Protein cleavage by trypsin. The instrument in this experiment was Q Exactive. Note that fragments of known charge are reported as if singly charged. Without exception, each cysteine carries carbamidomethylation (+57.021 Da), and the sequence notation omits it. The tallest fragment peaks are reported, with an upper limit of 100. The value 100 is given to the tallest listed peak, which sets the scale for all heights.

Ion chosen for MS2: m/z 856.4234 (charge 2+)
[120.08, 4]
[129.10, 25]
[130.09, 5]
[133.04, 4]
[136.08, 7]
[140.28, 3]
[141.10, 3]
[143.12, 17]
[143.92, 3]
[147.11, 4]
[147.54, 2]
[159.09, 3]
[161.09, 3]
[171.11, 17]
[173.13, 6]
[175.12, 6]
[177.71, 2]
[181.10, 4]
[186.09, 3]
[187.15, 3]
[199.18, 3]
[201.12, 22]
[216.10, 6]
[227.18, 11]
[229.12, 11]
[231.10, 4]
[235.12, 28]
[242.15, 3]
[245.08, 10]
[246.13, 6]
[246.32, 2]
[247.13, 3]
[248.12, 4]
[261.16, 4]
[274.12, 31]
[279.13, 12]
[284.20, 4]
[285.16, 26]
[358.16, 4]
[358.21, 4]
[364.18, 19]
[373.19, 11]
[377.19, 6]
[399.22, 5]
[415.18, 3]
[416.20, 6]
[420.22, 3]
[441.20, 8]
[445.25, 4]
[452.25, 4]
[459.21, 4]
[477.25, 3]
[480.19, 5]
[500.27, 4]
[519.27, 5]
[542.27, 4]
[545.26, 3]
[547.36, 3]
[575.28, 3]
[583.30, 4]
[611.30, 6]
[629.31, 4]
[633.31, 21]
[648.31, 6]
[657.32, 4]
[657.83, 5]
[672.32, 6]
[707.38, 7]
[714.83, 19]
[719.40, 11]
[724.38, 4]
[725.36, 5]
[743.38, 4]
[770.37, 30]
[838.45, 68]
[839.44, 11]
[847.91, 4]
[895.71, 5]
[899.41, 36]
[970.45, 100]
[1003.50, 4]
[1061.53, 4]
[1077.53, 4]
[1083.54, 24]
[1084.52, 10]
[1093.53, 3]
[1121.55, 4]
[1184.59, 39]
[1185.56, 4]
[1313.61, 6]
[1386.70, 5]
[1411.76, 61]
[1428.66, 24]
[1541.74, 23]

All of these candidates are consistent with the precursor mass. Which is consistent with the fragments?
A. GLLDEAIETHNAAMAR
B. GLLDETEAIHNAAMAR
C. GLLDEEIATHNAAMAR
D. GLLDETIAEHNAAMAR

D

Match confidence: firm, 99%
Ions assigned: {"143.12": "a2", "171.11": "b2", "175.12": "y1", "186.09": "NA internal", "199.18": "LL-CO internal", "201.12": "LD-CO internal", "227.18": "LL internal", "229.12": "LD internal", "231.10": "ET internal", "245.08": "DE internal", "274.12": "AAM internal", "284.20": "b3", "358.16": "LDE internal", "377.19": "y3", "399.22": "b4", "441.20": "y8-H2O²⁺", "459.21": "LDET internal", "519.27": "y5", "542.27": "y10²⁺", "611.30": "b6-H2O", "629.31": "b6", "633.31": "y6", "648.31": "y12-H2O²⁺", "657.32": "y12²⁺", "714.83": "y13²⁺", "724.38": "b7-H2O", "770.37": "y7", "847.91": "p-NH3²⁺", "899.41": "y8", "970.45": "y9", "1061.53": "b10-H2O", "1083.54": "y10", "1184.59": "y11", "1313.61": "y12", "1428.66": "y13", "1541.74": "y14"}